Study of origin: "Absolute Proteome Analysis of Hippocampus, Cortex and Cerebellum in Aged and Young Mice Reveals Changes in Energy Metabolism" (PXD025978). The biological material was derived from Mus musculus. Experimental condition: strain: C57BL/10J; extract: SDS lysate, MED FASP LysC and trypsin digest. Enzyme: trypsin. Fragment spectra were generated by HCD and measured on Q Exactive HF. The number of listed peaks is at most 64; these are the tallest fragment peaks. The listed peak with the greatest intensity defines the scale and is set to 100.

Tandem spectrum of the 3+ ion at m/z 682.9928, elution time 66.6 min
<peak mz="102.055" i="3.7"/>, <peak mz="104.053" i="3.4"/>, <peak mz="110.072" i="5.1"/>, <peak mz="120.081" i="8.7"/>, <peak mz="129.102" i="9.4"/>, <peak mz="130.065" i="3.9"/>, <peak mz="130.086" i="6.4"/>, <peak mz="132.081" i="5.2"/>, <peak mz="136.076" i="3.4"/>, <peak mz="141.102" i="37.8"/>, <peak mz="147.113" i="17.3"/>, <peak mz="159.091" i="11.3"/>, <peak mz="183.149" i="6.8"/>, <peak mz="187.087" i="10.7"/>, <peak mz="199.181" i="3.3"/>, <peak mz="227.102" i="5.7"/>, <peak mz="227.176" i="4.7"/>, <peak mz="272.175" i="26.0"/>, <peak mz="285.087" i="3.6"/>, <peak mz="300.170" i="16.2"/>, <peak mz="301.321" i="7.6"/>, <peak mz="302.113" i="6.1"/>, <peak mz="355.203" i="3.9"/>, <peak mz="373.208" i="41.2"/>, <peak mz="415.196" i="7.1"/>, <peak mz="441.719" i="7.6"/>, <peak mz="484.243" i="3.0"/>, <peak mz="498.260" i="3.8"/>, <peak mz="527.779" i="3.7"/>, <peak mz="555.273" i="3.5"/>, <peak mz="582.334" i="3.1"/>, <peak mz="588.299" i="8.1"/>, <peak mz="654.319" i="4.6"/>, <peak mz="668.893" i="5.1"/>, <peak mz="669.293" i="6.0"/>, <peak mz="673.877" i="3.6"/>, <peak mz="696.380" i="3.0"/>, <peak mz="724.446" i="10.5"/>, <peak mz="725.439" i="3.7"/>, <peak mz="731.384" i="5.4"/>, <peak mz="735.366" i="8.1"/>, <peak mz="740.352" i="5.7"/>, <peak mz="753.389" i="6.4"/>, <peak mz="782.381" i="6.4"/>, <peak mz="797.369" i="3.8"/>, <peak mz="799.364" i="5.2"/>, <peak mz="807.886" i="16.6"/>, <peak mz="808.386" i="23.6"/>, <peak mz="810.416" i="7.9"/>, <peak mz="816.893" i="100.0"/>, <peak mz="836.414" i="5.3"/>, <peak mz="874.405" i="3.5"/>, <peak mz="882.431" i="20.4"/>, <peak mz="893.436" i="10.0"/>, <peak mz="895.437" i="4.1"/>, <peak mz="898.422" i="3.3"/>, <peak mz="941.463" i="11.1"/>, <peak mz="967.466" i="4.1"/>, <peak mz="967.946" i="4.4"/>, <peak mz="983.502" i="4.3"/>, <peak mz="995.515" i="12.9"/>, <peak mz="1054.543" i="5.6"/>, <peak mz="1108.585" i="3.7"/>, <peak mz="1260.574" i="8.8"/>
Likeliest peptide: LWDPRTPCNAGTFSQPEK
Probability correct: 0.99
Mods: none; Monoisotopic mass: 2045.9629 Da; Share of listed intensity explained: 57%; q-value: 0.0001; Protein: Mitotic checkpoint protein BUB3 (Bub3, Q9WVA3); Protein positions: 122-139; Taxon: Mus musculus; Observed mass: 2045.957 Da
Ion assignments: y15^2 = 816.893 | y3 = 373.208 | a2 = 272.175 | y15-17^2 = 808.386 | y1 = 147.113 | y15-18^2 = 807.886 | b2 = 300.170 | immonium W = 159.091 | y8 = 893.436 | y1-18 = 129.102 | y12-18 = 1260.574 | immonium F = 120.081 | y5 = 588.299 | y6 = 735.366 | b3 = 415.196 | y1-17 = 130.086 | WD internal = 302.113 | PE internal = 227.102 | y7 = 836.414 | immonium E = 102.055 | PRTPC internal = 555.273 | y16^2 = 874.405 | y4-17 = 484.243